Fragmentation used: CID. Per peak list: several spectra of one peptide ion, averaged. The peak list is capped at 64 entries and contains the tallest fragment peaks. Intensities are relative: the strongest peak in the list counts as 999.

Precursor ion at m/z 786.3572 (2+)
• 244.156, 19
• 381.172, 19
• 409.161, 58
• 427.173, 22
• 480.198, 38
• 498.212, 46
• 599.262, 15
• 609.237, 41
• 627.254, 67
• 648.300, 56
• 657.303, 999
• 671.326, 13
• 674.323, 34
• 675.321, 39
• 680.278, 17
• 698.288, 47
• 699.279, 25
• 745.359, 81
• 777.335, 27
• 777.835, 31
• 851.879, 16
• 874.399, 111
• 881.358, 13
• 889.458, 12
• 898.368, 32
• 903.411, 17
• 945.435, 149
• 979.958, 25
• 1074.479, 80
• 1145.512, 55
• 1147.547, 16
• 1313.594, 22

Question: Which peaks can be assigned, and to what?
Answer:
674.323 → y6
745.359 → y7 +A
874.399 → y8 +E
945.435 → y9 +A
1074.479 → y10 +E
1145.512 → y11 +A
1313.594 → y13 +PA
657.303 → y13(2+)
427.173 → b4
498.212 → b5 +A
627.254 → b6 +E
698.288 → b7 +A
898.368 → b9 +EA
648.300 → y13-18(2+)
409.161 → b4-18
480.198 → b5-18
609.237 → b6-18
680.278 → b7-18
599.262 → a6
777.335 → prec-18(2+)
777.835 → prec-17(2+)
699.279 → b7 13C

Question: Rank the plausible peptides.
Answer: EEPAAEAEATAEEPK
ID confidence: 0.99

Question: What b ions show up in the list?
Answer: b4, b5, b6, b7 and b9.

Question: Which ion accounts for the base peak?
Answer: You are looking at y13(2+) at m/z 657.303, which corresponds to the last 13 residues (PAAEAEATAEEPK), charge 2+.